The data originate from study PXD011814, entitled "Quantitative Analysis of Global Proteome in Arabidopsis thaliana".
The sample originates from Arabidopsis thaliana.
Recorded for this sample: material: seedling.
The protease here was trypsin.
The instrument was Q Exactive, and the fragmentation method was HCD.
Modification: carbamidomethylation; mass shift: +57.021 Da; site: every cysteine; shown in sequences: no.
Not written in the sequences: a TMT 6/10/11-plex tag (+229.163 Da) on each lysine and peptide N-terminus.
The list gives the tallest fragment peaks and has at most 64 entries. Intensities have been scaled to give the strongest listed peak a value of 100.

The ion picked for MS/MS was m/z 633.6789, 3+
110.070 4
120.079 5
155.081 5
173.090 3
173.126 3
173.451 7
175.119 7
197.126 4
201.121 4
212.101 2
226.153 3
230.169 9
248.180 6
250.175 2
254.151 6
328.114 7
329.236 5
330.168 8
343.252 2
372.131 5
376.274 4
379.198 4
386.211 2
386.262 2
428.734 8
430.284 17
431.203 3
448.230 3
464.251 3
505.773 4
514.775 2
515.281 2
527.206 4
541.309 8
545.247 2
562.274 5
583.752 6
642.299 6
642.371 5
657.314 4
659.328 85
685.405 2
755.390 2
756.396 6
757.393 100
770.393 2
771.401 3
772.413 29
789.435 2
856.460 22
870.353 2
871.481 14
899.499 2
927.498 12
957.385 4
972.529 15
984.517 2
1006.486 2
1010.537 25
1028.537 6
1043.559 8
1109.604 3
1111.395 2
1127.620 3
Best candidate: VTPDDVATVIPNCLR
Chance of being right: 99%
PTMs: only the fixed ones
Molecular formula: C79[13C]4H140N21[15N]O26S
Monoisotopic mass: 1898.0134 Da
Precursor mass error: +0.8 ppm
Matched intensity: 78%
Bond coverage: 12 of 14
Neutral mass: 1898.015 Da
Order not shown by the fragments: P3-D4, C13-L14
Peak annotations: 757.393 b5; 659.328 y5; 772.413 y6; 1010.537 b8-H2O; 856.460 b6; 430.284 b2; 972.529 y8; 871.481 y7; 927.498 b7; 230.169 cleaved tag; 330.168 y5++; 1043.559 y9; 175.119 y1; 328.114 internal-PDD; 1028.537 b8; 642.299 y5-NH3; 642.371 b4; 562.274 y4; 155.081 internal-AT-H2O; 372.131 internal-PNC; 329.236 b1; 201.121 internal-TV; 1127.620 b9; 173.126 internal-TV-CO; 1109.604 b9-H2O; 448.230 y3; 173.090 internal-AT; 431.203 y3-NH3; 212.101 internal-PN; 899.499 a7; 545.247 y4-NH3; 755.390 y6-NH3